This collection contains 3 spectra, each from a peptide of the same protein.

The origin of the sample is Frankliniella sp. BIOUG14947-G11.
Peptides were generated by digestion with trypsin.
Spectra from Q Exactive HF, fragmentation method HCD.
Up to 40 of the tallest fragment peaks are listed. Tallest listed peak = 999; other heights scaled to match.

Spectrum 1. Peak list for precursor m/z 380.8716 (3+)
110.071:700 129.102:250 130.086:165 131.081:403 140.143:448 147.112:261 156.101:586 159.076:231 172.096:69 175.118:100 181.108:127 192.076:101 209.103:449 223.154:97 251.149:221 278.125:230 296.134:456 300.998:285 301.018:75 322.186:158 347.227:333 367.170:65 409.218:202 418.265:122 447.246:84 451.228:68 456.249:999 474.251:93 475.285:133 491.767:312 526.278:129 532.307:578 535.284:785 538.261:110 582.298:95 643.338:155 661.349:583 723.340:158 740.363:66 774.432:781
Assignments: y1 = 147.112; y2 = 347.227; y3 = 418.265; y4 = 475.285; y5 = 532.307; y6 = 661.349; y7 = 774.432; y8^2+ = 456.249; y9^2+ = 491.767; y10^2+ = 535.284; b2 = 159.076; b4 = 367.170; b8 = 723.340; y1-H2O = 129.102; y1-NH3 = 130.086; y6-H2O = 643.338; y8-H2O^2+ = 447.246; y10-H2O^2+ = 526.278; a2 = 131.081; internal AH-CO = 181.108; internal AH = 209.103; internal HL-CO = 223.154; internal HL = 251.149; internal SAH-H2O = 278.125; internal SAH = 296.134; internal AHL = 322.186; internal SAHL = 409.218; internal AHLE = 451.228; imm H = 110.071
Top candidate: ASAHLEGGAK[+72.0211]K (90%)

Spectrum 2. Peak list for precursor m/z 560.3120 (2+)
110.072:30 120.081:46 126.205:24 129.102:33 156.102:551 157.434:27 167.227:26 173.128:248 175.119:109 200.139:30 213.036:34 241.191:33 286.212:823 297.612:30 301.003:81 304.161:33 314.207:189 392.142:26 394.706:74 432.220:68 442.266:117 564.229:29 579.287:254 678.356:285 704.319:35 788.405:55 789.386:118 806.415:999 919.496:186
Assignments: y1 = 175.119; y2 = 304.161; y3 = 432.220; y4 = 579.287; y5 = 678.356; y6 = 806.415; y7 = 919.496; b2 = 314.207; b3 = 442.266; y6-H2O = 788.405; y6-NH3 = 789.386; y6-H2O^2+ = 394.706; a1 = 173.128; a2 = 286.212; imm F = 120.081
Top candidate: K[+72.0211]IQVFQER (90%)

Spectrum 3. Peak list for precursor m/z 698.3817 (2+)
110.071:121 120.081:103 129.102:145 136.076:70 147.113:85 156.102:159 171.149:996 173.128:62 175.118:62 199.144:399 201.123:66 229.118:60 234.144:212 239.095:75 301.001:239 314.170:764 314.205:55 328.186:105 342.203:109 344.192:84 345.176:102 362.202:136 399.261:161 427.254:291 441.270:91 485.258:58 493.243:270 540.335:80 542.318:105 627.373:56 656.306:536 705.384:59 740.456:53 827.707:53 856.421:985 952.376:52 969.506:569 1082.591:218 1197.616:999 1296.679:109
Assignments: y1 = 147.113; y2 = 234.144; y3 = 362.202; y4 = 493.243; y5 = 656.306; y6 = 856.421; y7 = 969.506; y7^2+ = 485.258; y8 = 1082.591; y9 = 1197.616; y10 = 1296.679; b2 = 199.144; b3 = 314.170; b4 = 427.254; b5 = 540.335; b6 = 740.456; y1-H2O = 129.102; y3-H2O = 344.192; y3-NH3 = 345.176; a2 = 171.149; a4 = 399.261; internal DL-CO = 201.123; internal DL = 229.118; internal IK[+72.0211] = 314.205; internal VDL = 328.186; internal DLI = 342.203; internal VDLI = 441.270; internal DLIK[+72.0211] = 542.318; imm Y = 136.076
Top candidate: VVDLIK[+72.0211]YMQSK (90%)

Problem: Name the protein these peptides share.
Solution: Glyceraldehyde-3-phosphate dehydrogenase (LOC113206897, A0A6J1SCP8, Frankliniella occidentalis).

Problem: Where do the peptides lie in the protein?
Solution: KIQVFQER (70-77), ASAHLEGGAKK (105-115), VVDLIKYMQSK (321-331).

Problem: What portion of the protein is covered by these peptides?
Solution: 9% coverage, from 30 of 332 residues.